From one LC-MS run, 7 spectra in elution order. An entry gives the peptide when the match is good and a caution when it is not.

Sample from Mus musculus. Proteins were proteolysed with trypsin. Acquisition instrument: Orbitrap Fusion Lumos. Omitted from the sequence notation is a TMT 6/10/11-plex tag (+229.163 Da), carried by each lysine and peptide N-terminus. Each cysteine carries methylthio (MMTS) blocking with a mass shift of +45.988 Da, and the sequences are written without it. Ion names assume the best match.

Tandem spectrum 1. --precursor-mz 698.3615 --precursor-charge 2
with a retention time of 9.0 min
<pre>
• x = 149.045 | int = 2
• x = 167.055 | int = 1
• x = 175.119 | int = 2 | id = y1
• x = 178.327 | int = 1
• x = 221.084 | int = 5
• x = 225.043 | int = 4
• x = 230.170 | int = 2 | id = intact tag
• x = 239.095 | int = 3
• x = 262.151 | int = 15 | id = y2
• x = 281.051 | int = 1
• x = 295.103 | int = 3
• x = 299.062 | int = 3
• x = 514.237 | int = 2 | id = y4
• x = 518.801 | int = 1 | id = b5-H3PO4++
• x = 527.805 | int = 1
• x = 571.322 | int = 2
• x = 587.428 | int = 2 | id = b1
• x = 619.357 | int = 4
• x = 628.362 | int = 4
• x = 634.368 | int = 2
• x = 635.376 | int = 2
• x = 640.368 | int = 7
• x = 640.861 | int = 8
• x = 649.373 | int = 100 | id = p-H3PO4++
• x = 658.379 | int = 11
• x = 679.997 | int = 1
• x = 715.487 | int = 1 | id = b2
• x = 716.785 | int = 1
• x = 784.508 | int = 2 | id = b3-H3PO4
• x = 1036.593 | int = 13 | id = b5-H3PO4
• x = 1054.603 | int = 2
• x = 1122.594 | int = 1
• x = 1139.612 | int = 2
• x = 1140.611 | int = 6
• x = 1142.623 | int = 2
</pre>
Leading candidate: KQS[+79.9663]HDSR
Assignment confidence: 99%
Lower-ranked matches: none in contention
Bonds covered: 5 of 6 | Order taken from the database: H4-D5

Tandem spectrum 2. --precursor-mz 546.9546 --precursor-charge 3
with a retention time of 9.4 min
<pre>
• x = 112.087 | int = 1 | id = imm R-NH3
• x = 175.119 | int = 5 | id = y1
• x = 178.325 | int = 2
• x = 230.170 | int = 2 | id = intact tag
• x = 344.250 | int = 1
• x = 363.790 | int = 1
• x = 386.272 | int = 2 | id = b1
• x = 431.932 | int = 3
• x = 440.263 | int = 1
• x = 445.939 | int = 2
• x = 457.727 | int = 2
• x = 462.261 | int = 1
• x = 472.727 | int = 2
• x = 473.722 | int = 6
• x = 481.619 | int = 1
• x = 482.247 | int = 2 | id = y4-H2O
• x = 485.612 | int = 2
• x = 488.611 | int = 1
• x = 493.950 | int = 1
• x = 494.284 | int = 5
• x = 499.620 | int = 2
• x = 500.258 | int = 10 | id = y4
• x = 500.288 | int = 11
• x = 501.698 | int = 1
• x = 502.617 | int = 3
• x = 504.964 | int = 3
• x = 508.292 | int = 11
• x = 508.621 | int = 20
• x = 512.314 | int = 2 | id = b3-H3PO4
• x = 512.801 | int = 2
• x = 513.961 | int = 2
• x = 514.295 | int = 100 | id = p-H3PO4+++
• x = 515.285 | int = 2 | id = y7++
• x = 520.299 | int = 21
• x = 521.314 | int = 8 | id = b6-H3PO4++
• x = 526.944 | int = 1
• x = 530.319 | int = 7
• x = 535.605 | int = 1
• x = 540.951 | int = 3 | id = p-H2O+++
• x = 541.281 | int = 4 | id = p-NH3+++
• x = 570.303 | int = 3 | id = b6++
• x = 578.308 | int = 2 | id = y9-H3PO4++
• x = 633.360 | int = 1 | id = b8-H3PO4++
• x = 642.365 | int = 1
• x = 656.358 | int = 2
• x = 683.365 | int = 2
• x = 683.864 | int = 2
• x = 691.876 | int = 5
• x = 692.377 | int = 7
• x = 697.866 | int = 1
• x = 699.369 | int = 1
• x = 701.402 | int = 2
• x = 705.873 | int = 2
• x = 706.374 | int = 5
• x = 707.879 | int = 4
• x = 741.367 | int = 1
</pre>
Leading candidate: RGS[+79.9663]GKDSHTR
Assignment confidence: 99%
Lower-ranked matches: none in contention
Bonds covered: 4 of 9 | Taxon: Mus musculus | Order taken from the database: G2-S3, G4-D6, S7-T9

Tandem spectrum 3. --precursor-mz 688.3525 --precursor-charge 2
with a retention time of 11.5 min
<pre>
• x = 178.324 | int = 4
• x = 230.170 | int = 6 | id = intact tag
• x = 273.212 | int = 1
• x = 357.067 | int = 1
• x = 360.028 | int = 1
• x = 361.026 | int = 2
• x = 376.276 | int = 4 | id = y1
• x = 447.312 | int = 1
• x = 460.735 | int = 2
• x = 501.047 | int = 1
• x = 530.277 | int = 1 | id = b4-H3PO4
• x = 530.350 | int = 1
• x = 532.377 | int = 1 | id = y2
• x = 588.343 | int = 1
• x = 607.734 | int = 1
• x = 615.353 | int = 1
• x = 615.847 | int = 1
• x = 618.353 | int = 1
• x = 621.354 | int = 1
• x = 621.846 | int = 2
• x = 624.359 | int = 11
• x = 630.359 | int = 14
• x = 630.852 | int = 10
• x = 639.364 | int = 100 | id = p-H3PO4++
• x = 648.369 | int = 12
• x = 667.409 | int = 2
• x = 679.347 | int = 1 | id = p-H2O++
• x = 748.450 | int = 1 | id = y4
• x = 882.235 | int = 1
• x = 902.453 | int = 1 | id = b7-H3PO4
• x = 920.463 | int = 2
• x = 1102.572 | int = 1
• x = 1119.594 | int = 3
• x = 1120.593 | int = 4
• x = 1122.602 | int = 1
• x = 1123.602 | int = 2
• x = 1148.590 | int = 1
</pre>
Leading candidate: S[+79.9663]GSSSERK
Assignment confidence: 35%
Lower-ranked matches: SGSS[+79.9663]SERK (35%); SGS[+79.9663]SSERK (20%)
Taxon: Mus musculus

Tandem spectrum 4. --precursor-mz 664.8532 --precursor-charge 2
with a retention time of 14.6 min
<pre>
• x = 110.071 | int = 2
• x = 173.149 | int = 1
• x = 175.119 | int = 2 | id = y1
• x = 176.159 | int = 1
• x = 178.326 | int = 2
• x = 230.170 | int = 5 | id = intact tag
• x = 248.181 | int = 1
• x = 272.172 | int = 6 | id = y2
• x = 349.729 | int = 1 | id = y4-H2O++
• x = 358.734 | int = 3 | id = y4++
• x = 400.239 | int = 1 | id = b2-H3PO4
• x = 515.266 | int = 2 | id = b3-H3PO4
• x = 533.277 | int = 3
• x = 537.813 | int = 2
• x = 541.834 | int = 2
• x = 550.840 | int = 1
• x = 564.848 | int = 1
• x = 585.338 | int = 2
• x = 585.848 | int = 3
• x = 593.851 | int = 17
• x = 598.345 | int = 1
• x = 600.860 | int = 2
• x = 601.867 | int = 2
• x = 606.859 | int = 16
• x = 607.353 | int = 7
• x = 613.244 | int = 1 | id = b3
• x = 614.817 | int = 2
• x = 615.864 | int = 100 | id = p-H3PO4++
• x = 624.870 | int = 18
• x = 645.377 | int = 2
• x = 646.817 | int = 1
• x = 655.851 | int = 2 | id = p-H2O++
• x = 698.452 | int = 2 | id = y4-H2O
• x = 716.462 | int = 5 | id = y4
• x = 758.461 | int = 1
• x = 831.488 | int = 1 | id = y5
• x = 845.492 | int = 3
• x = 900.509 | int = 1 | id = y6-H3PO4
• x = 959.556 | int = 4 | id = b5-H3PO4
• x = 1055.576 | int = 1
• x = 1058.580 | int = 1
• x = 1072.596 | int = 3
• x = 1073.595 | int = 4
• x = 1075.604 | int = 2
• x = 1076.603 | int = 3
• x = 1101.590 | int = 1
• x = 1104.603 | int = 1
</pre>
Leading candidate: TS[+79.9663]DKSPR
Assignment confidence: 70%
Lower-ranked matches: T[+79.9663]SDKSPR (30%)
Taxon: Mus musculus

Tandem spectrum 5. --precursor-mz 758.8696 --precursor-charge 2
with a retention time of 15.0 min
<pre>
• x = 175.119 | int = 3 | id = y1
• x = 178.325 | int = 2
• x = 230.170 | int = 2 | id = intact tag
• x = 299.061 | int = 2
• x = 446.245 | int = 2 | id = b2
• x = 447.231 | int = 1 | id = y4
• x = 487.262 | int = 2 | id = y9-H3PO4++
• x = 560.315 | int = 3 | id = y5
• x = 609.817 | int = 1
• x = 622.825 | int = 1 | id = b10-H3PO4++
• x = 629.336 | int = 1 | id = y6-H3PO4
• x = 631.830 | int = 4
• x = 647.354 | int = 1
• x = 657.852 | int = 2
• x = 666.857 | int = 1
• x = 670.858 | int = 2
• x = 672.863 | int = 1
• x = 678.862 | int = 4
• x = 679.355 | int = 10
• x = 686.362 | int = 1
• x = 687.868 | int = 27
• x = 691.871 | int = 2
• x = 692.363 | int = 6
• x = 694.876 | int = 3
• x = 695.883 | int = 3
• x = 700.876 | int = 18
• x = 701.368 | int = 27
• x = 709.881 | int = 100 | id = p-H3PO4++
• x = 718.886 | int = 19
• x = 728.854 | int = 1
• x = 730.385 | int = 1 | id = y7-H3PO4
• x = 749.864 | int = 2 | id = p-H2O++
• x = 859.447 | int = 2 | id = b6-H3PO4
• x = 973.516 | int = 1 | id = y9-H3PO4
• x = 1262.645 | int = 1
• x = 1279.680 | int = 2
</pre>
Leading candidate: SESRTS[+79.9663]LGSQR
Assignment confidence: 65%
Lower-ranked matches: SESRT[+79.9663]SLGSQR (25%); SES[+79.9663]RTSLGSQR (10%)
Taxon: Mus musculus

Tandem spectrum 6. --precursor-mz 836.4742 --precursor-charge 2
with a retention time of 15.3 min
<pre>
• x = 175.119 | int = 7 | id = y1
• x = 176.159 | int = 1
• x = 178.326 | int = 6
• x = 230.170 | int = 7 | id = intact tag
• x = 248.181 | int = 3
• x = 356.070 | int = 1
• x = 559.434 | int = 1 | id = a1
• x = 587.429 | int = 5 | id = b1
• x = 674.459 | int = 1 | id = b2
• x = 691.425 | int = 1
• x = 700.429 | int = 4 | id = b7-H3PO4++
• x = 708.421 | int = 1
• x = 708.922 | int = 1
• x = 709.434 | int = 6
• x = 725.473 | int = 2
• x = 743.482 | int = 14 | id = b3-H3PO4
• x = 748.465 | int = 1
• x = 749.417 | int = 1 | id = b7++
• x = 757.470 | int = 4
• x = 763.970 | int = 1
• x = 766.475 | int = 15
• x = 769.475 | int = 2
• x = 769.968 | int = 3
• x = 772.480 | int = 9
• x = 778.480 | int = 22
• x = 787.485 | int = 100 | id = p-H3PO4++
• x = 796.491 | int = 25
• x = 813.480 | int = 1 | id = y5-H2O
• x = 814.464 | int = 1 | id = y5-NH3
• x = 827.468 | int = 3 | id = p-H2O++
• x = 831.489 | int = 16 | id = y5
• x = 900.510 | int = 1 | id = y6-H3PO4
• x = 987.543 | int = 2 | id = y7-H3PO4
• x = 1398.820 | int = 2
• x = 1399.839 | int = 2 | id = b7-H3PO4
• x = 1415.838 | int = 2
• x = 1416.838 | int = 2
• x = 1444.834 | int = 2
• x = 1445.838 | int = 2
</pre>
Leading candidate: KSS[+79.9663]PSKDR
Assignment confidence: 98%
Lower-ranked matches: none in contention
Bonds covered: 4 of 7 | Taxon: Mus musculus | Order taken from the database: P4-D7

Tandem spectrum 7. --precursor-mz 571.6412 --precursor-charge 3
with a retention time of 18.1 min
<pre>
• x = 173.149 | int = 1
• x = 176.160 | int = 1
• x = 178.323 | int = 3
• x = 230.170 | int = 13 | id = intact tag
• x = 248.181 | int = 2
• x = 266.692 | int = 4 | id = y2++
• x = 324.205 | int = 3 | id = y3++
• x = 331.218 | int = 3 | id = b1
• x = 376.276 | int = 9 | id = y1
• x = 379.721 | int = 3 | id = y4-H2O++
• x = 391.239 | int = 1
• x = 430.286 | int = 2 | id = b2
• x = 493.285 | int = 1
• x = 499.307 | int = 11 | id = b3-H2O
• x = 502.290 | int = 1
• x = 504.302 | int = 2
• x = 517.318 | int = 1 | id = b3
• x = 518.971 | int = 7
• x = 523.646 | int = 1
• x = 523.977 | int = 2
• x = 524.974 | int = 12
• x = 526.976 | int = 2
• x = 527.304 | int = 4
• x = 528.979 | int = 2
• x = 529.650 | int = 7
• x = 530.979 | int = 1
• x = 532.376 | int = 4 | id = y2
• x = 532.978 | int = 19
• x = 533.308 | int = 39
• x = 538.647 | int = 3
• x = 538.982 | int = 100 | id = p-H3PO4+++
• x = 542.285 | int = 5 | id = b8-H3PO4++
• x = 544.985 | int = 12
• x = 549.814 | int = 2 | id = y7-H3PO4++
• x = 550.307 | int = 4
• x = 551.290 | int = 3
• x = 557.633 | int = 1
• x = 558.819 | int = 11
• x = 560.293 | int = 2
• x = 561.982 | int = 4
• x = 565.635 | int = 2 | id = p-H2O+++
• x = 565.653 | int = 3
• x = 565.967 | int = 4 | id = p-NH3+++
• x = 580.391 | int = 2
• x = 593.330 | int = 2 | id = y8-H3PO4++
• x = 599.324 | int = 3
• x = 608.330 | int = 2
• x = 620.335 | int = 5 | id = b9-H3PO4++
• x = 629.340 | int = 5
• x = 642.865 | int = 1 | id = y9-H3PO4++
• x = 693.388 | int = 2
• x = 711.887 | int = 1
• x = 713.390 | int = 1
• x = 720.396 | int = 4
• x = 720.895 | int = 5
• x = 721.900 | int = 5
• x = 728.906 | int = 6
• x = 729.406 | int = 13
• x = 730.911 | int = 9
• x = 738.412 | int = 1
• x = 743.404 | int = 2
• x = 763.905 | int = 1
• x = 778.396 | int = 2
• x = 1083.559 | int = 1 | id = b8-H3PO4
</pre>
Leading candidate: TVSPS[+79.9663]REDRK
Assignment confidence: 60%
Lower-ranked matches: TVS[+79.9663]PSREDRK (35%)
Taxon: Mus musculus